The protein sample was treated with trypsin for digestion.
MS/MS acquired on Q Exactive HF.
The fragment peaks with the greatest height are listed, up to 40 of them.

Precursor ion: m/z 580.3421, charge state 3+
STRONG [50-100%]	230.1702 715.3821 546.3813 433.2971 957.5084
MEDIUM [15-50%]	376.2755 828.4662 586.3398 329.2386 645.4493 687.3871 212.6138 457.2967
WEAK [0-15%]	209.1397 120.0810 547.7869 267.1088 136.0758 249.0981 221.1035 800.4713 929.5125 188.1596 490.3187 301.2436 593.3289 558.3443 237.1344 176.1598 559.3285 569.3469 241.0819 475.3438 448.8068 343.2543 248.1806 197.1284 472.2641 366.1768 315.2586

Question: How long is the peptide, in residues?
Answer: Its length is 11 residues.

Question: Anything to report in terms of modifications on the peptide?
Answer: Yes; a TMT 6/10/11-plex tag on the N-terminus and a TMT 6/10/11-plex tag on K11.

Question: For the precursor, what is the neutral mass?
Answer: M = (m/z − 1.00728) × 3 = 1738.004 Da.

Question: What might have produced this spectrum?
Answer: (tmt)-VQEEIEHVIGK(tmt)
Reliability: 99%

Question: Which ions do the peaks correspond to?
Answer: y1 = 376.2755; y2 = 433.2971; y3 = 546.3813; y4 = 645.4493; b1 = 329.2386; b2 = 457.2967; b3 = 586.3398; b4 = 715.3821; b5 = 828.4662; b6 = 957.5084; b7^2 = 547.7869; a1 = 301.2436; a3 = 558.3443; a4 = 687.3871; a5 = 800.4713; a6 = 929.5125; int. HV-CO = 209.1397; int. HV = 237.1344; int. EH-H2O = 249.0981; int. EH = 267.1088; int. EHV = 366.1768; cleaved tag = 230.1702